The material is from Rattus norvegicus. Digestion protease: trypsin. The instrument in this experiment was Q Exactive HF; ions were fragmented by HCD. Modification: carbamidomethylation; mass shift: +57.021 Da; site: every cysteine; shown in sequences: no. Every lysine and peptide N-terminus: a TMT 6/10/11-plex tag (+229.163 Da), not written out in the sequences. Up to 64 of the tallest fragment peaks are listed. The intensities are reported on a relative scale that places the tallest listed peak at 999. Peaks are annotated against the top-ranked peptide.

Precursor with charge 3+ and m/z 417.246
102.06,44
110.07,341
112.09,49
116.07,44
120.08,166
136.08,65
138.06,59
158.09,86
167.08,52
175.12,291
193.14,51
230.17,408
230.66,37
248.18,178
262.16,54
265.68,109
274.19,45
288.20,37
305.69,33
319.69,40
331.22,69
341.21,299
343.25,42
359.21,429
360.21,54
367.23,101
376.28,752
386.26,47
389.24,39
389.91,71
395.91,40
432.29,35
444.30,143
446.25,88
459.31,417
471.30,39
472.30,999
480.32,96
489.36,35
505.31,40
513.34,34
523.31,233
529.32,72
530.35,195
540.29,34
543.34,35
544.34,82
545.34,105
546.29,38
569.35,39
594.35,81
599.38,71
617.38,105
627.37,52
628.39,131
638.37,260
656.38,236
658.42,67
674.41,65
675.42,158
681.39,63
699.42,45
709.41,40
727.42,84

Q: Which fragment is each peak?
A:
| m/z | ion |
|---|---|
| 376.28 | y1 |
| 523.31 | y2 |
| 262.16 | y2^2 |
| 594.35 | y3 |
| 359.21 | b1 |
| 472.30 | b2 |
| 569.35 | b3 |
| 656.38 | b4 |
| 727.42 | b5 |
| 459.31 | y2-CH4SO |
| 530.35 | y3-CH4SO |
| 617.38 | y4-CH4SO |
| 638.37 | b4-H2O |
| 709.41 | b5-H2O |
| 331.22 | a1 |
| 444.30 | a2 |
| 628.39 | a4 |
| 699.42 | a5 |
| 395.91 | parent-CH4SO^3 |
| 102.06 | imm E |
| 230.17 | tag ion |

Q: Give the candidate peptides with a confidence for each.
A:
1. ELPSAM[Oxidation]K, very high

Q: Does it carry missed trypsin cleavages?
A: No, none.

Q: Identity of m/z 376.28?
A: The peak at m/z 376.28 is y1: the last residue (K), charge 1+.